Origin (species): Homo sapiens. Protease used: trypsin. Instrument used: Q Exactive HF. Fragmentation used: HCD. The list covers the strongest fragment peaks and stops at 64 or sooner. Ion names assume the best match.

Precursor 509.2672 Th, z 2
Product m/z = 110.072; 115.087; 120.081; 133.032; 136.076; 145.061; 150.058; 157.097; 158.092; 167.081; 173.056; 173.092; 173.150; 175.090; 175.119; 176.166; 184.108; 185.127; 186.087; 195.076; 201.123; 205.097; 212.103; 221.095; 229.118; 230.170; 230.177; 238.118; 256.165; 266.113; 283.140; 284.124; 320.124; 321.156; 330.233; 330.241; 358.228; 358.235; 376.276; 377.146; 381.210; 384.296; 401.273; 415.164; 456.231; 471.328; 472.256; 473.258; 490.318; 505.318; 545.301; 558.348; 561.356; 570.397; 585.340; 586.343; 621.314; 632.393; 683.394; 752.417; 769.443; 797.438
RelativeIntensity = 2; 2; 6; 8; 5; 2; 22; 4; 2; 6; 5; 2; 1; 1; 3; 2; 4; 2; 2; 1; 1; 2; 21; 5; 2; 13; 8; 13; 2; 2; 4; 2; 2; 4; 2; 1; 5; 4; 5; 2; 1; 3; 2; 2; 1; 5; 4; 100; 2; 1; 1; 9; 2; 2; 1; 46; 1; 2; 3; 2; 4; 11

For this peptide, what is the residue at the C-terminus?
Methionine, i.e. M.

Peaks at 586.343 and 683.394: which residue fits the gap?
gap=97.051; residue=proline (P); residue mass=97.053

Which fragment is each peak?
150.058 (y1 +M); 221.095 (y2 +A); 358.228 (b1 +[TMT6plex]-Q); 473.258 (b2 +D); 586.343 (b3 +L); 683.394 (b4 +P); 797.438 (b5 +N); 415.164 (y4-NH3); 456.231 (b2-NH3); 330.233 (a1); 558.348 (a3); 769.443 (a5); 158.092 (internal NA-CO); 184.108 (internal PN-CO); 186.087 (internal NA); 201.123 (internal DL-CO); 212.103 (internal PN); 229.118 (internal DL); 283.140 (internal PNA); 230.170 (tag ion)

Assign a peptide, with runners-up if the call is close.
[TMT6plex]-QDLPNAM (confidence 0.99)

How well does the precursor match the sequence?
Theoretical m/z 509.2655; mass error +3.4 ppm.

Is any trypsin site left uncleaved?
No site was missed.

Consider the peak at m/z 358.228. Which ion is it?
The ion b1 gives the peak at m/z 358.228; it corresponds to the first residue (Q), charge 1+.